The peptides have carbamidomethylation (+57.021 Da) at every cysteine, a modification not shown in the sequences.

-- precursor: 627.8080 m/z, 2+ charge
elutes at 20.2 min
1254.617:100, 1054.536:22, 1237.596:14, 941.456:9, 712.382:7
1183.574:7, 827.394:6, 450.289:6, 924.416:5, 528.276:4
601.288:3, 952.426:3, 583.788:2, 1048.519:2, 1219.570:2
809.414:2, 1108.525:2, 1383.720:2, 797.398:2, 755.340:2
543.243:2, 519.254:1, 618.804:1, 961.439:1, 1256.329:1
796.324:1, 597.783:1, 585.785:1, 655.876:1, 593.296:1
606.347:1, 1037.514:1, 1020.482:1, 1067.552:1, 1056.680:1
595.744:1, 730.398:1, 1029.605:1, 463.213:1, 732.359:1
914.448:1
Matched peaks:
- 450.289: y3
- 712.382: y5
- 827.394: y6
- 941.456: y7
- 1054.536: y8
- 1183.574: y9
- 543.243: b5
- 961.439: b8
- 1108.525: b9
- 924.416: y7-NH3
- 1037.514: y8-NH3
- 519.254: y8-NH3++
- 583.788: y9-NH3++
- 618.804: prec-H2O++
- 1254.617: prec
Best candidate: AELNDFDRFK
Match confidence: 0.99
Other candidates: nothing close
Modifications: none | Molecular formula: C56H83N15O18 | Theoretical neutral mass: 1253.6041 Da | Precursor mass error: -2.1 ppm | Intensity explained: 76% | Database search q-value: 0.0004 | Source protein: 60S ribosomal protein L14-2 (AM587_10013705, W2FP08) | Protein positions: 104-113 | Taxon: Phytophthora nicotianae

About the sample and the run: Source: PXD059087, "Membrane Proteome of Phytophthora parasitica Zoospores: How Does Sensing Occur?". This one is from Phytophthora nicotianae. The sample: material: zoospore flagella membrane fraction; time: zoospore stage; medium: V8 liquid medium, then 2% water agar for 7 days, zoospores released in water; extract: membrane-enriched (Mem-PER), SDS-PAGE gel band in-gel tryptic digest. Peptides were produced with trypsin as the protease. Instrument: timsTOF Pro.